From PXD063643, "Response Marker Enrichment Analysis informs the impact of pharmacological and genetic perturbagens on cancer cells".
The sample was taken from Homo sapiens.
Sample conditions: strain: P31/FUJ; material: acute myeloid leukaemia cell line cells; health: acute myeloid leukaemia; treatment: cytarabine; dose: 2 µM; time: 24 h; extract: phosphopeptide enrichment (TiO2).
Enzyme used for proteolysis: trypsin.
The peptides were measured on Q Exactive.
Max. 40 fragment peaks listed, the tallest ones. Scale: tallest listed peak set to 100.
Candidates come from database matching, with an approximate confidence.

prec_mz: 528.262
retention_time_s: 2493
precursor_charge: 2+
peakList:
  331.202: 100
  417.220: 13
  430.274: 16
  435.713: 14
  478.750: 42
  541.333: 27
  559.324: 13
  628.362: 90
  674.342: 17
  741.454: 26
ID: S[+79.9663]FISPIPSK 99%
Elemental formula: C46H75N10O16P
Calculated mass: 1054.5100 Da
Cleavages seen: 4 of 8
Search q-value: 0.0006
From protein: Transcription factor 20 (TCF20, Q9UGU0)
Protein positions: 1259-1267
Neutral mass: 1054.509 Da
Assignments: y3+ = 331.20, b4-H3PO4+ = 417.22, y5+ = 541.33, y6+ = 628.36, y7+ = 741.45